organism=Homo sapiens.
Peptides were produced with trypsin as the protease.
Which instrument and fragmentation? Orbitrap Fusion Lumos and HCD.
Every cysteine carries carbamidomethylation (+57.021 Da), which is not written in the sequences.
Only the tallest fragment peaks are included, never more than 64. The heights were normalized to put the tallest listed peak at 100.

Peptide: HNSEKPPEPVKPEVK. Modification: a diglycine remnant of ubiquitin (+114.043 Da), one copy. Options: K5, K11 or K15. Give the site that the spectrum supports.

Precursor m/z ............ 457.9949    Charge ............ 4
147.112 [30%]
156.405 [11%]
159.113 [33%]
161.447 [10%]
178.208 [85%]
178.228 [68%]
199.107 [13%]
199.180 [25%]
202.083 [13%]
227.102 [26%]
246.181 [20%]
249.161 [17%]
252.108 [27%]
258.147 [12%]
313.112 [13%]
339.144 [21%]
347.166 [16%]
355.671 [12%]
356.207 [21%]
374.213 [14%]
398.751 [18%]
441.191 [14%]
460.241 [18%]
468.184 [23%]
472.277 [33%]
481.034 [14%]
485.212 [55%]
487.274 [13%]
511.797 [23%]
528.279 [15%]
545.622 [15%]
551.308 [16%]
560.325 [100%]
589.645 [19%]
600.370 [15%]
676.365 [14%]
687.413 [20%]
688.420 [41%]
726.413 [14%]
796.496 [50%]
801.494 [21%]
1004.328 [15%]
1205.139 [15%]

Fits K5, not K11: y9^2 at 511.797, y10^2 at 560.325 and y7 at 796.496. ion(s): y4 at 472.277, y10^2 at 560.325 and y7 at 796.496 | fits: K5 | does not fit: K15. With the modification at K5, the peptide reads HNSEK(+114.04)PPEPVKPEVK.

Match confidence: near certain, 99%
Marked peaks: 147.112 y1, 246.181 y2, 252.108 b2, 339.144 b3, 355.671 b5^2, 398.751 y7^2, 468.184 b4, 472.277 y4, 511.797 y9^2, 551.308 y10-18^2, 560.325 y10^2, 600.370 y5, 796.496 y7